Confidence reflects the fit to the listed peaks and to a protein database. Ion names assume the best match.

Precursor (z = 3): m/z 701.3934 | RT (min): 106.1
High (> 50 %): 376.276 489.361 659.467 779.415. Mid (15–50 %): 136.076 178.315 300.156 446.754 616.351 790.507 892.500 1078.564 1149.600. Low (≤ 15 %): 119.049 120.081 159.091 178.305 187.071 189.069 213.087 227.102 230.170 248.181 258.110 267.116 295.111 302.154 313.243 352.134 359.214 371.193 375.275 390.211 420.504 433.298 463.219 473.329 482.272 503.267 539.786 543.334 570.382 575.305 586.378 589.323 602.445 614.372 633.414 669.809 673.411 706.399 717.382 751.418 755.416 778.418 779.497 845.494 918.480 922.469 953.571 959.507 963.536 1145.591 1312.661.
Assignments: y1+ +K[TMT6plex] (376.276), y2+ +L (489.361), y3+ +L (602.445), y4+ +G (659.467), y5+ +M (790.507), y6+ +Y (953.571), b3+ +[TMT6plex]-TGD (503.267), b4+ +L (616.351), b5+ +Y (779.415), b6+ +I (892.500), b7+ +A (963.536), b8+ +D (1078.564), b9+ +A (1149.600), b10+ +Y (1312.661), a5+ (751.418), int AD (187.071), int MG (189.069), int ADA (258.110), int YM-CO (267.116), int YM (295.111), int IAD (300.156), int MGL (302.154), int YMG (352.134), int IADA (371.193), int YIAD (463.219), Y immonium (136.076), whole tag (230.170)
Shortlist: {"[TMT6plex]-TGDLYIADAYMGLLK[TMT6plex]": "99%"}
Elemental formula: C91[13C]8H158N18[15N]2O27S; Calculated mass: 2101.1535 Da; Mass error: +2.3 ppm; Explained intensity: 73%; Neutral mass: 2101.158 Da; Residues whose order the peaks leave open: T1-D3

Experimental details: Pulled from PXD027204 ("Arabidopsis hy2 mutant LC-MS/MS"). Biological source: Arabidopsis thaliana. Proteolysis: trypsin. How were the spectra acquired? On Orbitrap Fusion Lumos, using HCD.